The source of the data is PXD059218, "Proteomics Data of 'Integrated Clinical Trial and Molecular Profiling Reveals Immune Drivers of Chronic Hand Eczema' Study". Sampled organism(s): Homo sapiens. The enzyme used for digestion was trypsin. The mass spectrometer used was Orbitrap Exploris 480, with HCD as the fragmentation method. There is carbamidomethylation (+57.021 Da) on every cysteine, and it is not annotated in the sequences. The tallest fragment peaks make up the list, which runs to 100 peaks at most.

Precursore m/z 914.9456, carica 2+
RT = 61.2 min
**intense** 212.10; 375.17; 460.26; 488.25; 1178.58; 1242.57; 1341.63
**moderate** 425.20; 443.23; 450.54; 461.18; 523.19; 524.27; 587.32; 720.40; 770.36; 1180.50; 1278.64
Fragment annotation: [(425.20, "y3"), (524.27, "y4"), (720.40, "y6"), (1242.57, "y10"), (1341.63, "y11"), (212.10, "b2"), (375.17, "b3"), (488.25, "b4"), (587.32, "b5"), (1178.58, "y10-CH4SO"), (460.26, "a4"), (523.19, "internal-PDYM(+15.99)")]
Suggested sequence: PNYIVPDYM(+15.99)PVVYDK
Confidence in the match: 85%
Also possible: PNYIVP(+15.99)DYMPVVYDK (confidence 15%)
The fragments leave the site open.
Calculated mass: 1827.8753 Da
Precursor mass error: +0.7 ppm
Share of listed intensity explained: 81%
Backbone bonds with an ion: 7 of 14
Protein match: Cytoplasmic dynein 1 heavy chain 1 (DYNC1H1, Q14204)
Stretches of unproven order: P1-N2, P6-M9, P10-V11, Y13-K15